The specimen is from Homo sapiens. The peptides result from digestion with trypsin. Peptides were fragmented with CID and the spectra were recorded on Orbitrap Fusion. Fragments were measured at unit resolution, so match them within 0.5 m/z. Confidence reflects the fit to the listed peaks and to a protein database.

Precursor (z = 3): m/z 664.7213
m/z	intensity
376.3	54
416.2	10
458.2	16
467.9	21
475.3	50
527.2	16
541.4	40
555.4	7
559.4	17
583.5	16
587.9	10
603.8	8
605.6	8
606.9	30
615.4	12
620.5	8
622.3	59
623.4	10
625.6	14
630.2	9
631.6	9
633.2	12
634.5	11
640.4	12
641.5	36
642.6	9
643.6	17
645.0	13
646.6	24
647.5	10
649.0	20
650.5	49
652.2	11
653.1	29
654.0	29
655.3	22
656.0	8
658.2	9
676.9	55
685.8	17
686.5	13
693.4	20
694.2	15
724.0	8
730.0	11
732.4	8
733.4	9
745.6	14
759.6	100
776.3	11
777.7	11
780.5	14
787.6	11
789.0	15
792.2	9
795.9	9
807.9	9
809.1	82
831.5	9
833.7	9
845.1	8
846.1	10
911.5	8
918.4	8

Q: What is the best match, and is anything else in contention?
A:
1) [+229.1629]-HNLK[+42.0106]LGFMSAFVK[+229.1629]: secure

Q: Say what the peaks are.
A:
376.3 y1
475.3 y2
622.3 y3
693.4 y4
780.5 y5
911.5 y6
467.9 b6++
541.4 b7++
606.9 b8++
650.5 b9++
685.8 b10++
759.6 b11++
809.1 b12++
641.5 b9-H2O++
676.9 b10-H2O++
623.4 y3 isotope

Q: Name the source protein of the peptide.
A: Dihydrolipoyllysine-residue succinyltransferase component of 2-oxoglutarate dehydrogenase complex, mitochondrial (DLST, P36957), residues 274 to 286.

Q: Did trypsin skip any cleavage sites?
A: No site was missed.

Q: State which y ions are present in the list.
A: y1, y2, y3, y4, y5 and y6.